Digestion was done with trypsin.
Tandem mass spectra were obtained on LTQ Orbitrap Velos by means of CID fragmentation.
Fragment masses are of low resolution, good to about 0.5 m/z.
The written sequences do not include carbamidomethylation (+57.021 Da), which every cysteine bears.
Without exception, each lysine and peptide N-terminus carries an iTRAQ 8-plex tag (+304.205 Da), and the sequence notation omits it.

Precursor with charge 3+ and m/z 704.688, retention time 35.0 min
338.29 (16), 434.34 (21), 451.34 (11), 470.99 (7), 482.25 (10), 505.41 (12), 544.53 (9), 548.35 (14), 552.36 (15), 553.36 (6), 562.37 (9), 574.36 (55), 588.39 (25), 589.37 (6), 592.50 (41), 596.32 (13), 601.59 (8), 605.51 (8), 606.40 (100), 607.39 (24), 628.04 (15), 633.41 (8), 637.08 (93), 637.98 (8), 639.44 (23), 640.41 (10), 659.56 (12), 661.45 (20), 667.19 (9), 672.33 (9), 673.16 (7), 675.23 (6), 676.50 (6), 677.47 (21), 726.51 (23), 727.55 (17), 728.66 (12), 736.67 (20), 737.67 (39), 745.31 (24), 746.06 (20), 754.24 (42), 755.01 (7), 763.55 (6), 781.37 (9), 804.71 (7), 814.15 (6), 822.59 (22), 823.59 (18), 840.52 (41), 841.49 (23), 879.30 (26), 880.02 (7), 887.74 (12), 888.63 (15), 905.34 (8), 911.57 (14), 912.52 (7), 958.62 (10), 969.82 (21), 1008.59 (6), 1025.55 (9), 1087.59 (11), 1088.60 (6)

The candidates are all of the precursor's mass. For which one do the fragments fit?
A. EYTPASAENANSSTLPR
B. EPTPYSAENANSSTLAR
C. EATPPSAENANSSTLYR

C, which is EATPPSAENANSSTLYR. Matched b and y ions by option: 4 for A, 1 for B and 16 for C.

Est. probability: 99%
Annotation: 338.29 [y2], 434.34 [b1], 451.34 [y3], 505.41 [b2], 544.53 [b8++], 552.36 [y4], 553.36 [y4 iso1], 588.39 [b3-H2O], 589.37 [b3-H2O iso1], 592.50 [b9-H2O++], 601.59 [b9++], 606.40 [b3], 607.39 [b3 iso1], 628.04 [b10-H2O++], 637.08 [b10++], 639.44 [y5], 640.41 [y5 iso1], 726.51 [y6], 737.67 [b12++], 754.24 [y14++], 804.71 [y15++], 822.59 [b14-H2O++ or y7-H2O], 840.52 [y7], 841.49 [y7 iso1], 911.57 [y8], 912.52 [y8 iso1], 958.62 [b7], 969.82 [b16++], 1008.59 [y9-NH3], 1025.55 [y9], 1087.59 [b8], 1088.60 [b8 iso1]